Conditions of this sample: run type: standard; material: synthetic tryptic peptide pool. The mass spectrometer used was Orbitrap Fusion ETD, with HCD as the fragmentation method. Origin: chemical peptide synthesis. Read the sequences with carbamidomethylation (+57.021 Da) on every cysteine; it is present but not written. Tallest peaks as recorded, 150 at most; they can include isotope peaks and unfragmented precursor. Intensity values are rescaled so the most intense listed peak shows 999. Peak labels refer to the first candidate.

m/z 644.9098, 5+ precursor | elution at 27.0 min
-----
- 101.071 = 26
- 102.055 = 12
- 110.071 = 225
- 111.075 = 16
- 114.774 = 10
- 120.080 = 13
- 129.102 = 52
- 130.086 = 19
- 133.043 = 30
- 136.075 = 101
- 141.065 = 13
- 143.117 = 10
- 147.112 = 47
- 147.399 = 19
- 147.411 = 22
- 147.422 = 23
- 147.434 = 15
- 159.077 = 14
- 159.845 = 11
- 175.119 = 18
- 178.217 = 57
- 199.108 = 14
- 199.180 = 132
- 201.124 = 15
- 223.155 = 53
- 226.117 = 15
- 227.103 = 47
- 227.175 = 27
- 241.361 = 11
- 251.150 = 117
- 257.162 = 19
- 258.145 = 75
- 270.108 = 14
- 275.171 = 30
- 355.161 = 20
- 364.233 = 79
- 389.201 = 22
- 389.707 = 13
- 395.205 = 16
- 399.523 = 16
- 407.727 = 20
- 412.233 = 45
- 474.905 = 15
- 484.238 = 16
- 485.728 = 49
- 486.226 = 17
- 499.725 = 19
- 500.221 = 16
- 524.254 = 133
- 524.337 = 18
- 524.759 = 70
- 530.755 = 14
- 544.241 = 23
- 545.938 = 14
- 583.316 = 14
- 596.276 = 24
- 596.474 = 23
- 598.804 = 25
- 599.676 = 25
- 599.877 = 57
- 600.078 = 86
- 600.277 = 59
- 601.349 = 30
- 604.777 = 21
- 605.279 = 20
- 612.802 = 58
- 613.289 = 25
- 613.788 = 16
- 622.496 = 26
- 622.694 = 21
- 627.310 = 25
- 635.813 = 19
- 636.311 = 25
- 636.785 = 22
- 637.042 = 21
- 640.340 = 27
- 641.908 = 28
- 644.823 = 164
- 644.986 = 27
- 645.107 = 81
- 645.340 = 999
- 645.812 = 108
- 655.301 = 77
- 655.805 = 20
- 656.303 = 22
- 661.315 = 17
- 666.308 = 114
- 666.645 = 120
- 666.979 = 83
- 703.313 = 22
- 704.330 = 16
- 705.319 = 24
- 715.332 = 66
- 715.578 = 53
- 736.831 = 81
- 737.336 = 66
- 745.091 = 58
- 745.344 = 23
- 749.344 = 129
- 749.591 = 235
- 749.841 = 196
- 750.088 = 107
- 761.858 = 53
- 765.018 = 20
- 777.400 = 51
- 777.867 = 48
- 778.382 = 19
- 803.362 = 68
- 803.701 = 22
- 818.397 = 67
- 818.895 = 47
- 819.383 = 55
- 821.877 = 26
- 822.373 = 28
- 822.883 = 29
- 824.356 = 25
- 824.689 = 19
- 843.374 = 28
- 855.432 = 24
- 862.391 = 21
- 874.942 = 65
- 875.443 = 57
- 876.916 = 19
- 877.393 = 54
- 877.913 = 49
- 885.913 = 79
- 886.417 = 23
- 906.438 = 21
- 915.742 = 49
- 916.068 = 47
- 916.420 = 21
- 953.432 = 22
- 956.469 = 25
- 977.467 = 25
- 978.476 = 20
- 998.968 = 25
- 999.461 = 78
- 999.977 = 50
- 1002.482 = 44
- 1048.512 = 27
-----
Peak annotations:
| m/z | ion |
|---|---|
| 101.071 | Q immonium |
| 102.055 | E immonium |
| 110.071 | H immonium |
| 111.075 | H immonium iso1 |
| 129.102 | y1-18 |
| 130.086 | y1-17 |
| 133.043 | C(cam) immonium |
| 136.075 | Y immonium |
| 147.112 | y1 |
| 199.180 | a2 |
| 227.175 | b2 |
| 257.162 | y2-18 |
| 258.145 | y2-17 |
| 275.171 | y2 |
| 355.161 | internal PEQ |
| 364.233 | b3 |
| 389.201 | y6(2+) |
| 389.707 | y6(2+) iso1 |
| 395.205 | y3-17 |
| 407.727 | b7(2+) |
| 412.233 | y3 |
| 484.238 | b13(3+) |
| 545.938 | b15(3+) |
| 599.676 | y26(5+) |
| 599.877 | y26(5+) iso1 |
| 600.078 | y26(5+) iso2 |
| 600.277 | y26(5+) iso3 |
| 604.777 | y10(2+) |
| 605.279 | y10(2+) iso1 |
| 612.802 | b11(2+) |
| 640.340 | y5 |
| 655.301 | y11(2+) |
| 655.805 | y11(2+) iso1 |
| 656.303 | y11(2+) iso2 |
| 666.308 | y17(3+) |
| 666.645 | y17(3+) iso1 |
| 666.979 | y17(3+) iso2 |
| 736.831 | y12(2+) |
| 737.336 | y12(2+) iso1 |
| 777.400 | y6 |
| 818.397 | b15(2+) |
| 818.895 | b15(2+) iso1 |
| 819.383 | b15(2+) iso2 |
| 821.877 | y14(2+) |
| 822.373 | y14(2+) iso1 |
| 822.883 | y14(2+) iso2 |
| 874.942 | b16(2+) |
| 875.443 | b16(2+) iso1 |
| 876.916 | y15-18(2+) |
| 877.393 | y15-17(2+) |
| 885.913 | y15(2+) |
| 886.417 | y15(2+) iso1 |
| 906.438 | y7 |
| 956.469 | b17(2+) |
| 977.467 | y8 |
| 978.476 | y8 iso1 |
| 998.968 | y17(2+) |
| 1048.512 | y9 |
Candidate: ILHLAEHDGTHPEQGLYTCAAEHDLHQK
Assignment confidence: 99%
Molecular formula: C139H210N42O45S
Calculated mass: 3219.5156 Da
Matched intensity: 39%
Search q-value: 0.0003
Precursor neutral mass: 3219.513 Da
Stretches of unproven order: L4-H7, D8-H11, P12-E13, D24-L25